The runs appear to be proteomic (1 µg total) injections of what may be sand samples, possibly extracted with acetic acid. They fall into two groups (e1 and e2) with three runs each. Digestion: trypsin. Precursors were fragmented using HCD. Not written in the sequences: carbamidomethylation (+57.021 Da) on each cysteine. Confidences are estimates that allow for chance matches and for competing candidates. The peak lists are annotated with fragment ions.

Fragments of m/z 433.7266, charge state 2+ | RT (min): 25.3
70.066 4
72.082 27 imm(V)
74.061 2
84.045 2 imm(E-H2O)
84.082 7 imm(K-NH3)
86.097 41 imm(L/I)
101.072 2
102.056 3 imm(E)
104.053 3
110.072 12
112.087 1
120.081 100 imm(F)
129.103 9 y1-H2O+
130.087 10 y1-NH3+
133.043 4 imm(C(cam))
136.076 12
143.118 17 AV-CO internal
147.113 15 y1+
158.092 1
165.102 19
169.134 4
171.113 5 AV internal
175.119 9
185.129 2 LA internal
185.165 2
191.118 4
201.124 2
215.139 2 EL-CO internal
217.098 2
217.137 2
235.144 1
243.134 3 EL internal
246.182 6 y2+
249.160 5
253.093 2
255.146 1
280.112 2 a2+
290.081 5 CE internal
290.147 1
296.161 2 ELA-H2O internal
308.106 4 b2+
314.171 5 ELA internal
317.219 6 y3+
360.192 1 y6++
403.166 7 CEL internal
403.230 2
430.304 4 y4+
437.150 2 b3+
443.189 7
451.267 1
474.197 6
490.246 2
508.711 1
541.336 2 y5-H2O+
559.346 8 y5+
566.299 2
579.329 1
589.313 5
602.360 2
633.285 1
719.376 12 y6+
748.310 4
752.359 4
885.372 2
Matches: {"FCELAVK": 0.99}
Mods: only the fixed ones; Chemical formula: C39H63N9O11S; Explained intensity: 71%; Bonds covered: 6 of 6; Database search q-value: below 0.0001